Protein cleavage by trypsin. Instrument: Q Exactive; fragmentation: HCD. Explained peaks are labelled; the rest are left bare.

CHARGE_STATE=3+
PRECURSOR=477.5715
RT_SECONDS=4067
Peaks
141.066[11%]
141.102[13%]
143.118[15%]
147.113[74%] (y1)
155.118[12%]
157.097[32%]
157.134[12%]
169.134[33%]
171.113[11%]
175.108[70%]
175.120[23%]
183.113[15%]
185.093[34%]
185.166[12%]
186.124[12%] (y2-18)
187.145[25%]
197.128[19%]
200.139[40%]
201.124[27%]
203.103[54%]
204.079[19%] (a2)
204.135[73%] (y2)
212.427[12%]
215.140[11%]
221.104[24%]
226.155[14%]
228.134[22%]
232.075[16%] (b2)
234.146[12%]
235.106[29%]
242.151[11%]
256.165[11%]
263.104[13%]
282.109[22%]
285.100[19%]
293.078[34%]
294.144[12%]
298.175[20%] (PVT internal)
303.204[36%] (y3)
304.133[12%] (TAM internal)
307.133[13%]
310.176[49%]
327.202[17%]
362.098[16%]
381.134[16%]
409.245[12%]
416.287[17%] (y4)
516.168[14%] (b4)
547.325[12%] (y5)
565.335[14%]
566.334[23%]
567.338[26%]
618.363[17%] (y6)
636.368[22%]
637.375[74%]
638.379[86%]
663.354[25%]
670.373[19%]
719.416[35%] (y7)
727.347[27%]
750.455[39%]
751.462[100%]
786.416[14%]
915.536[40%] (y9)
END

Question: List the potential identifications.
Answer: AC(cam)M(ox)HPVTAMLVGK
Assignment confidence: almost certain, 99%
Other contenders: -

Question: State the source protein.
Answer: Leukotriene A-4 hydrolase (Lta4h, P30349), residues 594 to 606.

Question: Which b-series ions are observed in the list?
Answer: b2 and b4.

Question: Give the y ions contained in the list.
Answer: y1, y2, y3, y4, y5, y6, y7 and y9.